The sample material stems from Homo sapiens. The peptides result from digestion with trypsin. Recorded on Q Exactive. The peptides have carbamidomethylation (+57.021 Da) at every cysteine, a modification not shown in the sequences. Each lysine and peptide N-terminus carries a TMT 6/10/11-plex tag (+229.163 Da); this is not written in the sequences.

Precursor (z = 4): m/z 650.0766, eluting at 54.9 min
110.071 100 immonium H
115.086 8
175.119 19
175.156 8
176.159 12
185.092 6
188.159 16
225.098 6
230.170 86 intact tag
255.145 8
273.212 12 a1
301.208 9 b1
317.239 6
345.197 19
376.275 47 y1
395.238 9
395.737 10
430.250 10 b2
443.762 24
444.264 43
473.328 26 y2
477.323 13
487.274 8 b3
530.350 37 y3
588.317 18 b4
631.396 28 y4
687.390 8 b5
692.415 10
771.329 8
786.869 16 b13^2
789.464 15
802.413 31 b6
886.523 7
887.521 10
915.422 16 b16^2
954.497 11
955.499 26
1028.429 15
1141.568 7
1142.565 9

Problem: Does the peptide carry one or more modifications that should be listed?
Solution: Yes, specifically deamidation on N6.

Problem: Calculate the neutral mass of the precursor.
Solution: 2596.277 Da, where the mass equals 4 times (m/z − 1.00728).

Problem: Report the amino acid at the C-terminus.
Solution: Lysine, i.e. K.

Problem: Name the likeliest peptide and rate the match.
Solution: AEGTVN[+0.9840]EGRPESDAADHTGPK (98%)

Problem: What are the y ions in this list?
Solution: y1, y2, y3 and y4.

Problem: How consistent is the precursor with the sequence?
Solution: We calculate m/z 650.0765, so the error is +0.1 ppm.